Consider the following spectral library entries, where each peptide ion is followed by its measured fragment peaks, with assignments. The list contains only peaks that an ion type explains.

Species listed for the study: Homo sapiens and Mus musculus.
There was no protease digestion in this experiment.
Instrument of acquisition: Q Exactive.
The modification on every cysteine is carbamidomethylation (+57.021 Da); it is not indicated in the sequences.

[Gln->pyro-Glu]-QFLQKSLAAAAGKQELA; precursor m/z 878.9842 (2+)
101.070;51 (imm. Q)
120.081;51 (imm. F)
257.160;35 (int(AGK))
372.190;100 (b3)
389.216;33 (int(FLQ))
442.228;29 (y4-H2O)
500.248;32 (b4)
556.304;34 (y12-H2O++)
627.343;60 (y6-H2O)
629.355;44 (y13++)
645.356;46 (y6)
697.358;24 (b6-H2O)
698.385;46 (y7-H2O)
713.391;29 (b14++)
715.373;36 (b6)
716.395;55 (y7)
769.403;32 (b15-NH3++)
777.916;85 (b15++)
787.425;42 (y8)
858.470;59 (y9)
899.490;29 (b8)
929.508;58 (y10)
1112.594;33 (b11)
1129.620;81 (y12)
1257.702;24 (y13)
1297.703;56 (b13)
1407.769;48 (b14-H2O)
1639.904;67 (a16)
1667.899;88 (b16)
ID confidence: 99%

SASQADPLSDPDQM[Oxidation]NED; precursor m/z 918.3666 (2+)
101.071;8 (imm. Q)
131.082;8 (a2)
159.076;27 (b2)
198.087;14 (int(SQ-H2O))
216.098;47 (int(SQ))
244.092;25 (int(DQ))
245.076;18 (y2-H2O)
246.108;17 (b3)
262.086;18 (int(M[Oxidation]N))
269.122;9 (int(ASQ-H2O))
287.134;21 (int(ASQ))
315.127;26 (int(QAD))
341.145;18 (int(PDQ))
356.157;16 (b4-H2O)
374.167;22 (b4)
391.126;11 (int(DQM[Oxidation]))
402.160;59 (int(SQAD))
413.203;22 (int(DPLS))
445.204;32 (b5)
524.157;11 (y4)
542.221;15 (b6-H2O)
543.206;12 (b6-NH3)
560.228;76 (b6)
625.278;13 (int(PLSDPD))
731.264;26 (int(PDQM[Oxidation]NE))
770.368;47 (b8)
846.286;21 (y7-H2O)
847.274;27 (y7-NH3)
857.408;25 (b9)
864.298;100 (y7)
979.325;30 (y8)
1258.484;17 (y11-H2O)
1276.491;71 (y11)
ID confidence: 99%